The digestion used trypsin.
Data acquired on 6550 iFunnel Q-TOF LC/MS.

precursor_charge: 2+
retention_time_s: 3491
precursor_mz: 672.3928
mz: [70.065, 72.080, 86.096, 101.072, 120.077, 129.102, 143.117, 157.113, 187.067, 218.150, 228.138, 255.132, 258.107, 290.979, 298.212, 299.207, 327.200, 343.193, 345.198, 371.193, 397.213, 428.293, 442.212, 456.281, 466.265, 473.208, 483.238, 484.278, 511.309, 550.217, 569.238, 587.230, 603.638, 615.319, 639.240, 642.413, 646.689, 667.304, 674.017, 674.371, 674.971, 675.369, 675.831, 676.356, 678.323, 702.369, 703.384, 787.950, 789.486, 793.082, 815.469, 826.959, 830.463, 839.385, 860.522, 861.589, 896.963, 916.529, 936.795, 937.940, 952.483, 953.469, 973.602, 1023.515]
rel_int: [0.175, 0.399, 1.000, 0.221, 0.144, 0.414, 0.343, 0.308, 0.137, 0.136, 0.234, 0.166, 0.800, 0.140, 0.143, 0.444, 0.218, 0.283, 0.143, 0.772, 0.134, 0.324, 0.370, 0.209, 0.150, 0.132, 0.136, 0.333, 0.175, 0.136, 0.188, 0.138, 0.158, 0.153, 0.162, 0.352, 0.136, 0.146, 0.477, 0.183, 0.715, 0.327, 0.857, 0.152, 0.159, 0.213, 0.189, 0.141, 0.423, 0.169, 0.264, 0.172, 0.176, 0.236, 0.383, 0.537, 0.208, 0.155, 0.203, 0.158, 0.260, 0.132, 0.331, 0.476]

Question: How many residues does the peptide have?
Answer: 13 amino acid residues.

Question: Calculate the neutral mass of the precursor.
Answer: 1342.771 Da, which is the difference m/z − 1.00728 multiplied by 2.

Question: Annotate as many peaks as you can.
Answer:
| m/z | ion |
|---|---|
| 218.150 | y2 |
| 428.293 | y4 |
| 642.413 | y6 |
| 789.486 | y7 |
| 860.522 | y8 |
| 973.602 | y9 |
| 258.107 | b3 |
| 371.193 | b4 |
| 484.278 | b5 |
| 702.369 | b7 |
| 815.469 | b8 |
| 916.529 | b9 |
| 129.102 | y1-H2O |
| 466.265 | b5-H2O |
| 456.281 | a5 |
| 298.212 | int ALL |
| 70.065 | P immonium |
| 86.096 | L/I immonium |

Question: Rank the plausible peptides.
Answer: ADALLAFLTPIAK
Probability: 0.99

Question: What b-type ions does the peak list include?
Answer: b3, b4, b5, b7, b8 and b9.